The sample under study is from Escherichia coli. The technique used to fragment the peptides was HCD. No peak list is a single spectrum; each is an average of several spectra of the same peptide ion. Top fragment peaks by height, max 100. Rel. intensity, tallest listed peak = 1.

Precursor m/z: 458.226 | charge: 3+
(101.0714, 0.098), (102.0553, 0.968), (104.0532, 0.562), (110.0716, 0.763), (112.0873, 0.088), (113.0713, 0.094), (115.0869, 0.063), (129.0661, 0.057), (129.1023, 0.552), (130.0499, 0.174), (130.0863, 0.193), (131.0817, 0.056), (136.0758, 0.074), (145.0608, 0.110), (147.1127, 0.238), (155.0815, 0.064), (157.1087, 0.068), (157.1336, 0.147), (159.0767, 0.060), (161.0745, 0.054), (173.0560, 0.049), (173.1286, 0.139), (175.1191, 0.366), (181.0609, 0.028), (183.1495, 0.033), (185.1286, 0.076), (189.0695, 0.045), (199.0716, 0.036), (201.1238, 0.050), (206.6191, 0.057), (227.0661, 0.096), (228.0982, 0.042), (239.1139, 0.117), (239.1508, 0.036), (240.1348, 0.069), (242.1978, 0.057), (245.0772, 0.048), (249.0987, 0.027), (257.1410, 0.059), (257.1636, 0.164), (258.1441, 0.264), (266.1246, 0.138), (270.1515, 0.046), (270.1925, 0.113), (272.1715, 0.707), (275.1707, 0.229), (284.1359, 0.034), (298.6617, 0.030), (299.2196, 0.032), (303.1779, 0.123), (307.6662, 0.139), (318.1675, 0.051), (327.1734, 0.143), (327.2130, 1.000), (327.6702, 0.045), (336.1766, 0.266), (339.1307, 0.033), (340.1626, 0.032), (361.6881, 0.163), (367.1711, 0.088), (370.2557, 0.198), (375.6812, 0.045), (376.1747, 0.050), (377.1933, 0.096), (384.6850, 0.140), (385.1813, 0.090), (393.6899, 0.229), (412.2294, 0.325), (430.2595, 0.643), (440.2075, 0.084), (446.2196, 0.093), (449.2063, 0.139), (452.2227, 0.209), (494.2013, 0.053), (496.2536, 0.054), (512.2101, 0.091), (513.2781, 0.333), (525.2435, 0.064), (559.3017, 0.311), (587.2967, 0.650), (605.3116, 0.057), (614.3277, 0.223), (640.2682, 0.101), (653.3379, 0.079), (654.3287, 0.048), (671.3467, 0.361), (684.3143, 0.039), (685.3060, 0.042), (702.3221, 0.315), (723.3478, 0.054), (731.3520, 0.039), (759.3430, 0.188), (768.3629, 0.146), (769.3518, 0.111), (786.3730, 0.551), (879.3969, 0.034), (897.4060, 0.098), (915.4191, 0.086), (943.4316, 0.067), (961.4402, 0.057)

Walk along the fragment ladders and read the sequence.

The precursor sits at m/z 458.226 with charge 3+, so the neutral mass is 1371.656 Da.

The y series goes from the C-terminus, and its starting value is water plus a proton (19.018):
y1 147.1127: +128.0949 = K
y2 275.1707: +128.0580 = Q
y3 412.2294: +137.0587 = H
y4 513.2781: +101.0487 = T
y5 614.3277: +101.0496 = T
y6 671.3467: +57.0190 = G
y7 786.3730: +115.0263 = a mass that would fit D
y8 915.4191: +129.0461 = E
What remains between the final y ion and the whole peptide (MH+)? 457.24 = an unassigned stretch

b ladder from the N-terminus, baseline proton = 1.007:
b2 270.1925: +269.1852 = a gap that fits L/I + R (order open)
b3 327.2130: +57.0205 = G
b5 587.2967: +260.0837 = a gap that fits E + M (order open)
b6 702.3221: +115.0254 = a mass that would fit D
b7 759.3430: +57.0209 = G
b9 961.4402: +202.0972 = a gap that fits A + M, or C + V, or T + T (order open)
Last b -> MH+ - H2O (whole peptide): 393.21 = an unassigned stretch

b 327.2130 plus y 915.4191 differs from the neutral mass plus two protons by 131.04 = M

Sequence with mass gaps: [269.1852]GME[115.0254]GTTHQK.

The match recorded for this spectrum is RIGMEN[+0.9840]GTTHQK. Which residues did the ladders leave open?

269.1852 Da is RI, whose residues add up to 269.185.
115.0254 Da is N[+0.9840], whose residues add up to 115.027.
The whole peptide comes to 1371.656 Da, against 1371.656 measured.

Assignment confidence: 0.99
Fragment matches: 147.1127 = y1, 275.1707 = y2, 412.2294 = y3, 206.6191 = y3++, 513.2781 = y4, 257.1410 = y4++, 614.3277 = y5, 307.6662 = y5++, 671.3467 = y6, 336.1766 = y6++, 786.3730 = y7, 393.6899 = y7++, 915.4191 = y8, 270.1925 = b2, 327.2130 = b3, 587.2967 = b5, 702.3221 = b6, 759.3430 = b7, 961.4402 = b9, 129.1023 = y1-H2O, 130.0863 = y1-NH3, 257.1636 = y2-H2O, 258.1441 = y2-NH3, 496.2536 = y4-NH3, 298.6617 = y5-H2O++, 653.3379 = y6-H2O, 327.1734 = y6-H2O++, 768.3629 = y7-H2O, 769.3518 = y7-NH3, 384.6850 = y7-H2O++, 385.1813 = y7-NH3++, 897.4060 = y8-H2O, 449.2063 = y8-H2O++, 684.3143 = b6-H2O, 943.4316 = b9-H2O, 242.1978 = a2, 299.2196 = a3, 559.3017 = a5, 731.3520 = a7, 452.2227 = precursor-H2O+++, 131.0817 = internal GT-CO, 145.0608 = internal N[+0.9840]G-CO, 159.0767 = internal GT, 161.0745 = internal GM-CO, 173.0560 = internal N[+0.9840]G, 189.0695 = internal GM, 227.0661 = internal EN[+0.9840]-H2O, 239.1139 = internal TH, 245.0772 = internal EN[+0.9840], 266.1246 = internal HQ, 340.1626 = internal TTH, 367.1711 = internal THQ, 101.0714 = imm Q, 102.0553 = imm E, 104.0532 = imm M, 110.0716 = imm H, 112.0873 = imm R-NH3, 327.6702 = y6-H2O++ M+1